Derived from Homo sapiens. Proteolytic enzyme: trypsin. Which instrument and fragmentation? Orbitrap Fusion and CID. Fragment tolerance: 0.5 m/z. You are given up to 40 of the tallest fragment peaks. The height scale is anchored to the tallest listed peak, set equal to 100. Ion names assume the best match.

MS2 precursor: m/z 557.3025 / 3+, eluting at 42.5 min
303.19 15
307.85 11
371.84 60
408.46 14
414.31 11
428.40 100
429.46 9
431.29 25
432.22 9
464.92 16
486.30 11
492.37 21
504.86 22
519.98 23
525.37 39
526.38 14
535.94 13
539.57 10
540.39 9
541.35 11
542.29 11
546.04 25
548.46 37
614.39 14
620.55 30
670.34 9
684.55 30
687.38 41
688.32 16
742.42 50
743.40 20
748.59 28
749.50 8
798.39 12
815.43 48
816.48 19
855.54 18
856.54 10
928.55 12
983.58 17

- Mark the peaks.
  303.19 = y2, 371.84 = b4++, 408.46 = y6++, 428.40 = b5++, 431.29 = y3, 432.22 = y3 iso1, 464.92 = y7++, 486.30 = b2, 492.37 = b6++, 541.35 = y4-H2O, 542.29 = y4-NH3, 614.39 = b3, 620.55 = b8++, 670.34 = y5-NH3, 684.55 = b9++, 687.38 = y5, 688.32 = y5 iso1, 742.42 = b4, 743.40 = b4 iso1, 748.59 = b10++, 798.39 = y6-NH3, 815.43 = y6, 816.48 = y6 iso1, 855.54 = b5, 856.54 = b5 iso1, 928.55 = y7, 983.58 = b6

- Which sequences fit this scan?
  (tmt)-QQQQLQQQQQR
Confidence: very high, 99%